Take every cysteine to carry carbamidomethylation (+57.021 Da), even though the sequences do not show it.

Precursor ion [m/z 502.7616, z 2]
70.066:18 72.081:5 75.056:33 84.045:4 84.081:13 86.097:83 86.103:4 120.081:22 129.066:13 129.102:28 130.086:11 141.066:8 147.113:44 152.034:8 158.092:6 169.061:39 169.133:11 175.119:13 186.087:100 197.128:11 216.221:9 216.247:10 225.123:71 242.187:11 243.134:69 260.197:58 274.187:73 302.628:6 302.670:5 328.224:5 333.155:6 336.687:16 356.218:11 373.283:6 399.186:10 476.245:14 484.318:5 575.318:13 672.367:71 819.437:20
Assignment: GQFPVSDVR
How sure: very high, 99%
Modifications: none | Calculated mass: 1003.5087 Da | Mass error: -0.0 ppm | Explained intensity: 47% | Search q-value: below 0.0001
Annotated peaks:
ion	m/z
y1+	175.119
y2+	274.187
y4+	476.245
y5+	575.318
y6+	672.367
y6++	336.687
y7+	819.437
b2+	186.087
b3+	333.155
b2-NH3+	169.061
a2+	158.092
PV-CO internal	169.133
PV internal	197.128
PVSD internal	399.186
imm. P	70.066
imm. V	72.081
imm. Q-NH3	84.045
imm. F	120.081

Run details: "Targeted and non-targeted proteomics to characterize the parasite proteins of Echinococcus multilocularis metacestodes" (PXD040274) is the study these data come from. Species sampled: Echinococcus multilocularis. Sample details: material: metacestode vesicle tissue; method: nanoLC C18, Q Exactive, data-dependent label-free. Enzymatic digestion was performed using trypsin. For these spectra the fragmentation method was HCD.